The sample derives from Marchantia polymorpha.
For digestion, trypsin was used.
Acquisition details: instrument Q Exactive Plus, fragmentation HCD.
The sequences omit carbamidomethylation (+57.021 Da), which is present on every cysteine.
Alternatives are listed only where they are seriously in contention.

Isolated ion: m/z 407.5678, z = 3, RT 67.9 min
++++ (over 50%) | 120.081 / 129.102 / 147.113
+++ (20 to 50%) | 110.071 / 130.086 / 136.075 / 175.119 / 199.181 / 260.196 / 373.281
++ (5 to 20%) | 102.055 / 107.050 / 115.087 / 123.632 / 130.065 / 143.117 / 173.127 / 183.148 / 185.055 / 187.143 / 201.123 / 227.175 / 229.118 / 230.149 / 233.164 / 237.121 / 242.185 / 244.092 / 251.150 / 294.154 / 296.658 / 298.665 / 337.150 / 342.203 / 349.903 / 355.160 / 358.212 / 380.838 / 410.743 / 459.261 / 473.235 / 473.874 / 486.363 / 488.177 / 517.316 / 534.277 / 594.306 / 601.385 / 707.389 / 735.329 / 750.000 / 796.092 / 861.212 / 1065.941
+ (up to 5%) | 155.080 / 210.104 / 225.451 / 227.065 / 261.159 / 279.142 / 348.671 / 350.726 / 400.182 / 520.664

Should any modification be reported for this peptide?
No, none.

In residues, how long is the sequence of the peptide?
10 amino acid residues.

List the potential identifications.
- TKQDFDILLK	firm, 99%

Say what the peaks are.
| m/z | ion |
|---|---|
| 120.081 | Imm-F |
| 129.102 | y1-18 |
| 130.086 | y1-17 |
| 147.113 | y1 |
| 187.143 | y3^2 |
| 199.181 | int(IL-28) |
| 201.123 | int(DI-28) |
| 227.175 | int(IL) |
| 229.118 | int(DI) |
| 230.149 | b2 |
| 237.121 | b4^2 |
| 242.185 | y2-18 |
| 244.092 | int(QD) |
| 260.196 | y2 |
| 342.203 | int(DIL) |
| 373.281 | y3 |
| 473.235 | b4 |
| 486.363 | y4 |
| 601.385 | y5 |
| 735.329 | b6 |

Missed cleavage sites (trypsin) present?
1 missed, following K2.